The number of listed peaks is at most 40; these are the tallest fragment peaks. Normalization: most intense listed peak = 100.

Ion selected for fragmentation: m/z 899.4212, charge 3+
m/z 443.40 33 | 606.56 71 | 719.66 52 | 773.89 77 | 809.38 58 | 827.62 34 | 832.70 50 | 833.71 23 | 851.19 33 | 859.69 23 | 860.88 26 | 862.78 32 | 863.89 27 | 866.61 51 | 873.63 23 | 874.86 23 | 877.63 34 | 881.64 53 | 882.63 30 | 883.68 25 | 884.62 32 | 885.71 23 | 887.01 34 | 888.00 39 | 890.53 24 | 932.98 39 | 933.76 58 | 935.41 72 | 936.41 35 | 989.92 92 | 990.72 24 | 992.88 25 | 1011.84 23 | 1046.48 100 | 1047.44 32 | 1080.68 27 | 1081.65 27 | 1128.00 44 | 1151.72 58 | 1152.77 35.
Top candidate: WNFDGSSTGQAPGEDSEVILYPQAK
ID confidence: 90%
Could also be: none
Precursor error: +0.6 ppm
Share of listed intensity explained: 38%
Bond coverage: 6 of 24
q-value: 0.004
Measured neutral mass: 2695.242 Da
Peak annotations: 443.40 (y4), 606.56 (y5), 719.66 (y6), 773.89 (y14++), 809.38 (y15++), 832.70 (y7), 833.71 (y7 isotope), 932.98 (b18++), 989.92 (b19++), 1080.68 (b10), 1151.72 (b11), 1152.77 (b11 isotope)

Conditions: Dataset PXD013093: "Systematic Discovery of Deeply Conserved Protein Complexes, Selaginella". Origin (species): Selaginella moellendorffii. Conditions of this sample: run type: fraction series; material: green tissue; extract: native protein extract, size exclusion chromatography; fraction: SEC fraction 20. For digestion, trypsin was used. For these measurements the instrument was Orbitrap Fusion Lumos. Fragments were measured at unit resolution, so match them within 0.5 m/z.